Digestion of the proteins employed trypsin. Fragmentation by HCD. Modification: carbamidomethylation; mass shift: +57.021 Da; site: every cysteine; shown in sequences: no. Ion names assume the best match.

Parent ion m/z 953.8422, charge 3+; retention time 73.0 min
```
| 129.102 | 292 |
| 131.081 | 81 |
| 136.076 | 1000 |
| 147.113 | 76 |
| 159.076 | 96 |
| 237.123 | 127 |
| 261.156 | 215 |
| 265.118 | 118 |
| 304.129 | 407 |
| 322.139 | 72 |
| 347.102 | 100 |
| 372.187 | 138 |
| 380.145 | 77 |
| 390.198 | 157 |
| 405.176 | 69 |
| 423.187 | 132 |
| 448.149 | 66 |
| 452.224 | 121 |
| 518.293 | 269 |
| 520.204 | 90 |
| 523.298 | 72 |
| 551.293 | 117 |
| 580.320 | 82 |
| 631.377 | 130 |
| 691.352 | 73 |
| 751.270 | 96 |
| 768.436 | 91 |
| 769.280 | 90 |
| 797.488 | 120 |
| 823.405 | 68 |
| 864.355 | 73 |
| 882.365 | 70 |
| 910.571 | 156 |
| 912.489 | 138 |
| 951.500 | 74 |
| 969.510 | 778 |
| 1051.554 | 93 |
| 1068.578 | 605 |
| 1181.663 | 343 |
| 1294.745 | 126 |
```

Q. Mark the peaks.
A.
* 147.113 = y1 +K
* 261.156 = y2 +N
* 131.081 = y2(2+)
* 390.198 = y3 +E
* 518.293 = y4 +K
* 631.377 = y5 +L
* 768.436 = y6 +H
* 912.489 = y8 +GS
* 969.510 = y9 +G
* 1068.578 = y10 +V
* 1181.663 = y11 +L
* 1294.745 = y12 +L
* 159.076 = b2 +GT
* 322.139 = b3 +Y
* 423.187 = b4 +T
* 769.280 = b7 +DCA
* 882.365 = b8 +I
* 129.102 = y1-H2O
* 372.187 = y3-H2O
* 951.500 = y9-H2O
* 1051.554 = y10-NH3
* 304.129 = b3-H2O
* 405.176 = b4-H2O
* 520.204 = b5-H2O
* 751.270 = b7-H2O
* 864.355 = b8-H2O
* 237.123 = int TY-CO
* 265.118 = int TY
* 347.102 = int DCA
* 380.145 = int YTD
* 448.149 = int TDCA
* 136.076 = imm(Y)

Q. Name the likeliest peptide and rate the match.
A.
  GTYTDCAIKKGLEQLLVGGSHLKENK, probability 0.99

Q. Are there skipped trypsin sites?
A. 3 (after K9, K10 and K23).

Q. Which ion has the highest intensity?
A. At m/z 136.076 the ion is imm(Y), which denotes the immonium ion of tyrosine.